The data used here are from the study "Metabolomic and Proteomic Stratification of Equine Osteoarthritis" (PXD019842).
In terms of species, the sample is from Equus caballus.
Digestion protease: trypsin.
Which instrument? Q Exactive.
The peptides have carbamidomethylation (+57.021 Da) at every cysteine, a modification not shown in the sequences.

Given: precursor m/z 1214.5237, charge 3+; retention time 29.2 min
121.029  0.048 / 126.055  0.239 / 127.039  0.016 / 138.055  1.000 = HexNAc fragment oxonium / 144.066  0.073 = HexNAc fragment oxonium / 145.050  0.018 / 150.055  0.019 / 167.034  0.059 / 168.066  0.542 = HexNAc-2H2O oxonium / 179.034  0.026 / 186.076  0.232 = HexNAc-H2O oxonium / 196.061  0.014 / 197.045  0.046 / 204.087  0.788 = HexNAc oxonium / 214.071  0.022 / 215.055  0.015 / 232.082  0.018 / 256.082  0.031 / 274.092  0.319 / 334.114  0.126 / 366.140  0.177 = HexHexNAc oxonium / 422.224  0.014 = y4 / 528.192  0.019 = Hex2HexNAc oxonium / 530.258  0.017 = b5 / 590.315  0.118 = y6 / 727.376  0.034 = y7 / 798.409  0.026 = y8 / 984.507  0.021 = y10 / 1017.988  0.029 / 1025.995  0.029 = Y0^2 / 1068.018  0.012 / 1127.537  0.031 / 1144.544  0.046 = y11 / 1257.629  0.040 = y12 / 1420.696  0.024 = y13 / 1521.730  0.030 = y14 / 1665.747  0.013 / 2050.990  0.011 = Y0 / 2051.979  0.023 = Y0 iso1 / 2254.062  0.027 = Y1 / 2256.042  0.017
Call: SSLNQTYICSVAHPASSTK plus an N-glycan near 1591 Da; its composition is open - 90%
Neutral mass: 3640.549 Da